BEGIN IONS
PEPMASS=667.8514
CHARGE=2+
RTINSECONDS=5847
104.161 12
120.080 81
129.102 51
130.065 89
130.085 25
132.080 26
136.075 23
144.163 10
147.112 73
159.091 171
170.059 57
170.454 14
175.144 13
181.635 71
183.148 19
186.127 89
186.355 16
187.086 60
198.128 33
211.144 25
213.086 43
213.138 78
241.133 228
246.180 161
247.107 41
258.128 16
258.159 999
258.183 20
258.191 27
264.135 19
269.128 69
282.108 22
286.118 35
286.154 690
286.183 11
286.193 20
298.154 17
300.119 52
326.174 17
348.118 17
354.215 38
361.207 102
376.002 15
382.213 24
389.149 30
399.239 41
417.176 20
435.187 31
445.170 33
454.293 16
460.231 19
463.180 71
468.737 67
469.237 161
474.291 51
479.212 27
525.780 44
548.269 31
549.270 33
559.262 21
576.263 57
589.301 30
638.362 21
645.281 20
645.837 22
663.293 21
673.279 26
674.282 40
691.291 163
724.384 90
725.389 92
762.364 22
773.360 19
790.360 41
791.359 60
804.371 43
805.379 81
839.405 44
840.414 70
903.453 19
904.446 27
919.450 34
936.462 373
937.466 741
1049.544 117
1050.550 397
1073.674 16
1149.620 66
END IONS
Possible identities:
1) WVLPDSYLDVK [medium, 75%]
2) WVLPDSYIDVK [very low, 25%]
Assignments (first sequence): a2 (258.159), b2 (286.154), y8 (936.462), Imm-W (159.091), internal PDSYLD (691.291), y2 (246.180), y9 (1049.544), y3 (361.207), y6 (724.384), y1 (147.112), internal PDSY (463.180), y8++ (468.737), internal PDSYL (576.263), internal PDS (300.119), y4 (474.291), y1-H2O (129.102), y7 (839.405), internal PD (213.086), b3 (399.239), internal DSYL (479.212), internal LP (211.144), y1-NH3 (130.085), Imm-Y (136.075), internal PDS-H2O (282.108), internal LP-CO (183.148)

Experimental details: Sample organism: Arabidopsis thaliana. Recorded for this sample: genotype: DCS2 overexpression (YFP tag); treatment: immunoprecipitation bait DCS2 (YFP tag). The peptides result from digestion with trypsin. Instrument used: Orbitrap Fusion. Fragmentation used: HCD.